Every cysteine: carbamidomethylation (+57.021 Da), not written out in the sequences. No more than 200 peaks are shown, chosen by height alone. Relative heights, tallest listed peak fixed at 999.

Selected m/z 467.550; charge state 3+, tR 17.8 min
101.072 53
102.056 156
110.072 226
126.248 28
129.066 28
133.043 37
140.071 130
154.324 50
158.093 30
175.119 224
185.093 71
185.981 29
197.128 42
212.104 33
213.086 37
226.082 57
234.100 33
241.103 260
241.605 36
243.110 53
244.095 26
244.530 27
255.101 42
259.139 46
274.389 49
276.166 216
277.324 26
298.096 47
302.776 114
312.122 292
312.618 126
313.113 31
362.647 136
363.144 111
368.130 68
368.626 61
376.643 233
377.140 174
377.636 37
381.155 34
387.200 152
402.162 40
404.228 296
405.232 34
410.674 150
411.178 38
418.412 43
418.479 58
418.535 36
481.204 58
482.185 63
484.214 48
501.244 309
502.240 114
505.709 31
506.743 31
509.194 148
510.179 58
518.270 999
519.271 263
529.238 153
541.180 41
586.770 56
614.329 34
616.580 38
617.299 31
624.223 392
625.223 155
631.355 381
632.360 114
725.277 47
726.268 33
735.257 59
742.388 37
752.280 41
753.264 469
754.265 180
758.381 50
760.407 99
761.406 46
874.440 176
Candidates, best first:
- QTCHNELNQTR (prob. 99%)
PTMs: only the fixed ones | Chemical formula: C54H89N21O21S | Calculated monoisotopic mass: 1399.6263 Da | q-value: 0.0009
Assignments: [(101.072, "a1"), (102.056, "Imm-E"), (110.072, "Imm-H"), (133.043, "Imm-C(cam)"), (158.093, "y1-NH3"), (175.119, "y1"), (212.104, "b2-H2O"), (213.086, "b2-NH3"), (226.082, "NE-H2O internal"), (243.110, "NQ internal"), (244.095, "NE internal"), (255.101, "b4-H2O(2+)"), (259.139, "y2-NH3"), (276.166, "y2"), (298.096, "CH internal"), (312.122, "b5-H2O(2+)"), (312.618, "b5-NH3(2+)"), (363.144, "HNE-H2O internal"), (376.643, "b6-H2O(2+)"), (377.140, "b6-NH3(2+)"), (381.155, "HNE internal"), (387.200, "y3-NH3"), (404.228, "y3"), (405.232, "y3 13C"), (501.244, "y4-NH3"), (509.194, "b4-H2O"), (510.179, "b4-NH3"), (518.270, "y4"), (519.271, "y4 13C"), (541.180, "CHNE internal"), (614.329, "y5-NH3"), (624.223, "b5-NH3"), (625.223, "b5-NH3 13C"), (631.355, "y5"), (632.360, "y5 13C"), (742.388, "y6-H2O"), (752.280, "b6-H2O"), (753.264, "b6-NH3"), (754.265, "b6-NH3 13C"), (874.440, "y7")]

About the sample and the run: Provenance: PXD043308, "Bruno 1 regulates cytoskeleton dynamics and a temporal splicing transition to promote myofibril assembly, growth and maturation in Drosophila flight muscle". organism=Drosophila melanogaster. The sample: material: flight muscle. The digest was prepared with trypsin. Spectra from Q Exactive HF, fragmentation method HCD.